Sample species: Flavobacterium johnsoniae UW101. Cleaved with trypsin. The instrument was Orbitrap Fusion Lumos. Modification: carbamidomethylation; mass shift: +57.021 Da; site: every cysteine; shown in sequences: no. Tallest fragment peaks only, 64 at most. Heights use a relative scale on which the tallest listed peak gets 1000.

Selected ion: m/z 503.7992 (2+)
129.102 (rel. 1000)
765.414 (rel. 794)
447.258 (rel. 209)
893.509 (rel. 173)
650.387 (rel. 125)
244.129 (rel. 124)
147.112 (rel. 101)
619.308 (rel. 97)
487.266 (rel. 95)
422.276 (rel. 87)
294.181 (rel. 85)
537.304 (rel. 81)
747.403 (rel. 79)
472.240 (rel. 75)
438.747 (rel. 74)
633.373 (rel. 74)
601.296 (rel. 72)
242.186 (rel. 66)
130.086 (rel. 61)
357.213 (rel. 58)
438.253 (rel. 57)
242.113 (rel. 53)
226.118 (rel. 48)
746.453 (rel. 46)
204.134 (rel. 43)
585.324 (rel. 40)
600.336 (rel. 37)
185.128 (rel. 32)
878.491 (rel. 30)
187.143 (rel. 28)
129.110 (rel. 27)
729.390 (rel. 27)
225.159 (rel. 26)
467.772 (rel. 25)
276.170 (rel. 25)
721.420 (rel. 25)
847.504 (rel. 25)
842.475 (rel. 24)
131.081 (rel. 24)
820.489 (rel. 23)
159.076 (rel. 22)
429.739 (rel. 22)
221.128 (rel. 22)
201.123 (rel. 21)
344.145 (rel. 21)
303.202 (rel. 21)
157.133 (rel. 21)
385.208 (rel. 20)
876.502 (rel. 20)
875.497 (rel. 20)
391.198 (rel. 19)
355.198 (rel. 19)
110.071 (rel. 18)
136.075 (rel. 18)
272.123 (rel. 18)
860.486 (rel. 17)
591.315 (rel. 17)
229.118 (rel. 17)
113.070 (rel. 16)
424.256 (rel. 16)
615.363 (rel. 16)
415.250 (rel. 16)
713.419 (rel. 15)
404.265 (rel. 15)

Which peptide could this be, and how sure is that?
1) IKDIDKFK [99%]

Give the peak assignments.
129.102 [y1-H2O], 765.414 [y6], 447.258 [y7^2], 893.509 [y7], 650.387 [y5], 244.129 [int KD], 147.112 [y1], 422.276 [y3], 294.181 [y2], 537.304 [y4], 747.403 [y6-H2O], 472.240 [int KDID], 438.747 [y7-NH3^2], 242.186 [b2], 130.086 [y1-NH3], 357.213 [b3], 438.253 [y7-H2O^2], 585.324 [b5], 225.159 [b2-NH3], 276.170 [y2-H2O], 842.475 [b7-H2O], 201.123 [int DI-CO], 344.145 [int DID], 876.502 [y7-H2O isotope], 875.497 [y7-H2O], 391.198 [int DKF], 860.486 [b7], 229.118 [int DI], 713.419 [b6], 404.265 [y3-H2O]

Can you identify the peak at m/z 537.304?
m/z 537.304 is labelled y4, which refers to the last 4 residues (DKFK), charge 1+.

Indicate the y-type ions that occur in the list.
y1, y2, y3, y4, y5, y6 and y7.

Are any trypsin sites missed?
Cleavage did not occur after K2 and K6; the total is 2.

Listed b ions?
b2, b3, b5, b6 and b7.